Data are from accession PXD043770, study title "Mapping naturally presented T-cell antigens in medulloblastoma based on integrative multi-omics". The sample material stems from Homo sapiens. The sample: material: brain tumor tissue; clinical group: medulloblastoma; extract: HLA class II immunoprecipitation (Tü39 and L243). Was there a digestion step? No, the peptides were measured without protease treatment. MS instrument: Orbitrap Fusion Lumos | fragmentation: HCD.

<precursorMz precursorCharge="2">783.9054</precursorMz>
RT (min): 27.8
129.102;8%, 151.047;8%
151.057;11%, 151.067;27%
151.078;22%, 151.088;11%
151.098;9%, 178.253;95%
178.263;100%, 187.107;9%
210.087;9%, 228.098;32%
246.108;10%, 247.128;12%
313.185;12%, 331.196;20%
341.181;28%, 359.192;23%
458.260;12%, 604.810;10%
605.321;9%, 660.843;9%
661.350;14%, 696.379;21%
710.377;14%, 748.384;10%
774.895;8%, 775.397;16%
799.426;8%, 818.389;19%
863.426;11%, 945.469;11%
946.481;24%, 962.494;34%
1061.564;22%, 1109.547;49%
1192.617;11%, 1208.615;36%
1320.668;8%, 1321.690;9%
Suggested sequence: ASSIVYKKEGEQVE [99%]
Chemical formula: C68H111N17O25
Calculated mass: 1565.7937 Da
Mass error: +1.6 ppm
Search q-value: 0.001
Organism: Homo sapiens
Order not fixed by the main ion series: K8-E11
Identified fragments:
129.102;8% (?), 151.047;8% (?)
151.057;11% (?), 151.067;27% (?)
151.078;22% (?), 151.088;11% (?)
151.098;9% (?), 178.253;95% (?)
178.263;100% (?), 187.107;9% (?)
210.087;9% (?), 228.098;32% (b3-H2O)
246.108;10% (b3), 247.128;12% (y2)
313.185;12% (?), 331.196;20% (a4)
341.181;28% (b4-H2O), 359.192;23% (b4)
458.260;12% (b5), 604.810;10% (y10^2)
605.321;9% (?), 660.843;9% (b12^2)
661.350;14% (y11^2), 696.379;21% (?)
710.377;14% (b13^2), 748.384;10% (y13^2)
774.895;8% (prec-H2O^2), 775.397;16% (prec-NH3^2)
799.426;8% (?), 818.389;19% (y7)
863.426;11% (?), 945.469;11% (?)
946.481;24% (y8), 962.494;34% (?)
1061.564;22% (?), 1109.547;49% (y9)
1192.617;11% (b11), 1208.615;36% (y10)
1320.668;8% (b12), 1321.690;9% (y11)